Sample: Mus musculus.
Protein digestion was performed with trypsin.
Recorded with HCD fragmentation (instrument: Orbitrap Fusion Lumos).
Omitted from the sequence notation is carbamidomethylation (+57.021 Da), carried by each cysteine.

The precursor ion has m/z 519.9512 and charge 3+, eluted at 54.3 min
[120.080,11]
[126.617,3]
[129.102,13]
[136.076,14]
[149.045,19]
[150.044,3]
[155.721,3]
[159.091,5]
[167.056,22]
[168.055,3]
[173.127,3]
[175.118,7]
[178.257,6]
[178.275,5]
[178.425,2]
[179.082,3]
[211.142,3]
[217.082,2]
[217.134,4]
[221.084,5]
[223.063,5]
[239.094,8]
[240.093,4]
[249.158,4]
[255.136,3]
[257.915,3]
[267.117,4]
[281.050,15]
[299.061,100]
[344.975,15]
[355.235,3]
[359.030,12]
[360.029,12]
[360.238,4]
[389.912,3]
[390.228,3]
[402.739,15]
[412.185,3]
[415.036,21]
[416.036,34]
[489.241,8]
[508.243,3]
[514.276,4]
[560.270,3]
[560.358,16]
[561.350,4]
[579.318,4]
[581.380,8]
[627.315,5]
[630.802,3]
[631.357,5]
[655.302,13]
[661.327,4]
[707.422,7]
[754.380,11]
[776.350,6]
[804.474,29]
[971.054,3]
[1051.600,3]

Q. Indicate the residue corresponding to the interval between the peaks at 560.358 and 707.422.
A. The difference is 147.064, which corresponds to phenylalanine (F), residue mass 147.068.

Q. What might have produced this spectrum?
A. KTDYFVPFSLGKR (firm)

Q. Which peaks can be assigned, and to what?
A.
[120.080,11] imm(F)
[126.617,3] ?
[129.102,13] ?
[136.076,14] imm(Y)
[149.045,19] ?
[150.044,3] ?
[155.721,3] ?
[159.091,5] ?
[167.056,22] ?
[168.055,3] ?
[173.127,3] ?
[175.118,7] y_1
[178.257,6] ?
[178.275,5] ?
[178.425,2] ?
[179.082,3] ?
[211.142,3] ?
[217.082,2] ?
[217.134,4] ?
[221.084,5] ?
[223.063,5] ?
[239.094,8] ?
[240.093,4] ?
[249.158,4] ?
[255.136,3] ?
[257.915,3] ?
[267.117,4] ?
[281.050,15] ?
[299.061,100] ?
[344.975,15] ?
[355.235,3] ?
[359.030,12] ?
[360.029,12] ?
[360.238,4] y_3
[389.912,3] ?
[390.228,3] ?
[402.739,15] y_7 2+
[412.185,3] ?
[415.036,21] ?
[416.036,34] ?
[489.241,8] ?
[508.243,3] b_4
[514.276,4] p-NH3 3+
[560.270,3] ?
[560.358,16] y_5
[561.350,4] ?
[579.318,4] ?
[581.380,8] ?
[627.315,5] a_5
[630.802,3] ?
[631.357,5] ?
[655.302,13] b_5
[661.327,4] ?
[707.422,7] y_6
[754.380,11] b_6
[776.350,6] ?
[804.474,29] y_7
[971.054,3] ?
[1051.600,3] ?

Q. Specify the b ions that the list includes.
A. b4, b5 and b6.

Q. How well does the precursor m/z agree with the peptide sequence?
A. Calculated m/z 519.9523 implies an error of -2.1 ppm.

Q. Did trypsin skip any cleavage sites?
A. Total missed: 2 (after K1 and K12).